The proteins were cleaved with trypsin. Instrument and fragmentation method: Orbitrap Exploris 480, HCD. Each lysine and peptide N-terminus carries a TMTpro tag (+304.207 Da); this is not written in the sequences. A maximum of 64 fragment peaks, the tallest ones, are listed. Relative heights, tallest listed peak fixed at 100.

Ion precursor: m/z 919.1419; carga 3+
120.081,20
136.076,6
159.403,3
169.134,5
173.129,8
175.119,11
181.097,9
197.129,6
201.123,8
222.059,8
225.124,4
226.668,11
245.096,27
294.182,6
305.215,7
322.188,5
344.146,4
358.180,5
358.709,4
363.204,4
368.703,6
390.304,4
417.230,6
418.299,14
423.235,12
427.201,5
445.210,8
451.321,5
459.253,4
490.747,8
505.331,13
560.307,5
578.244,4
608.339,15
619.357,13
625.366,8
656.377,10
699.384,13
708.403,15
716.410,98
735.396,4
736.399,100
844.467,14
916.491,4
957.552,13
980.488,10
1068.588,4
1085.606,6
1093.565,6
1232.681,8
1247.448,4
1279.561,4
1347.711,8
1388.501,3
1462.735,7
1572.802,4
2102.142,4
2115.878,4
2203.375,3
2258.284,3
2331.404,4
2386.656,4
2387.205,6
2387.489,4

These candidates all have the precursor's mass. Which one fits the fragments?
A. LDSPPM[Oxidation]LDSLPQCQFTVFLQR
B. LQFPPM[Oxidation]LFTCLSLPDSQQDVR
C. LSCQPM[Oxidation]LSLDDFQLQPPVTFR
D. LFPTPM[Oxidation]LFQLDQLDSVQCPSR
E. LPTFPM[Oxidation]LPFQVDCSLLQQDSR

Choose C, LSCQPM[Oxidation]LSLDDFQLQPPVTFR. b and y ions matched in the spectrum: 2 for A, 2 for B, 18 for C, 2 for D and 2 for E.

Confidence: secure, 99%
Peak labels:
* 175.119 = y1
* 322.188 = y2
* 423.235 = y3
* 619.357 = y5
* 716.410 = y6
* 358.709 = y6^2+
* 844.467 = y7
* 957.552 = y8
* 1085.606 = y9
* 1232.681 = y10
* 1347.711 = y11
* 1462.735 = y12
* 418.299 = b1
* 505.331 = b2
* 608.339 = b3
* 736.399 = b4
* 980.488 = b6
* 1093.565 = b7
* 699.384 = y6-NH3
* 1068.588 = y9-NH3
* 916.491 = b6-CH4SO
* 390.304 = a1
* 708.403 = a4
* 169.134 = int PV-CO
* 173.129 = int LS-CO
* 197.129 = int PV
* 201.123 = int LS
* 245.096 = int PM[Oxidation]
* 294.182 = int PPV
* 344.146 = int LDD
* 358.180 = int PM[Oxidation]L
* 445.210 = int PM[Oxidation]LS
* 120.081 = F immonium
* 305.215 = tag ion